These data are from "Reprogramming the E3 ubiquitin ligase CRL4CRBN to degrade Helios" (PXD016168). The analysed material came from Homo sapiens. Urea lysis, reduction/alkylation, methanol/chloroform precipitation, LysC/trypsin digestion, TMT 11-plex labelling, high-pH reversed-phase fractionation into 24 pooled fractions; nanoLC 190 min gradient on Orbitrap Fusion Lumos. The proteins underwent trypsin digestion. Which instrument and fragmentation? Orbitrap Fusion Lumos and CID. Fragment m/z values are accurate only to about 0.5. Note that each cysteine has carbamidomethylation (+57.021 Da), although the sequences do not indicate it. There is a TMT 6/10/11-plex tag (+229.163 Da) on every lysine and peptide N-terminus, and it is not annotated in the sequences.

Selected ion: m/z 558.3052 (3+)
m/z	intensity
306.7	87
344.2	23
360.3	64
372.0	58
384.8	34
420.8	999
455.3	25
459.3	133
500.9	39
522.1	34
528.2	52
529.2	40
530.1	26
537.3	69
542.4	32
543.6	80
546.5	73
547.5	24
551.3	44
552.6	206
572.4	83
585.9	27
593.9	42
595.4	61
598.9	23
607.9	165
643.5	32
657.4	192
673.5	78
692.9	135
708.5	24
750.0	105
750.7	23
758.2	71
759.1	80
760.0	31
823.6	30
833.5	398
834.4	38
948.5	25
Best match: RPEIDCTLVANR
Confidence: very strong, 99%
PTMs: only the fixed ones | Chemical formula: C67[13C]4H122N21[15N]O22S | Theoretical neutral mass: 1671.8929 Da | Error: +0.5 ppm | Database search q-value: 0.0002 | Observed mass: 1671.894 Da | Order not shown by the fragments: R1-E3
Annotation:
* 360.3 = y3
* 459.3 = y4
* 572.4 = y5
* 673.5 = y6
* 833.5 = y7
* 948.5 = y8
* 306.7 = b3++
* 420.8 = b5++
* 500.9 = b6++
* 551.3 = b7++
* 607.9 = b8++
* 657.4 = b9++
* 692.9 = b10++
* 750.0 = b11++
* 595.4 = b3-NH3
* 708.5 = b4-NH3
* 823.6 = b5-NH3
* 455.3 = a2
* 552.6 = parent-H2O+++
* 834.4 = y7 13C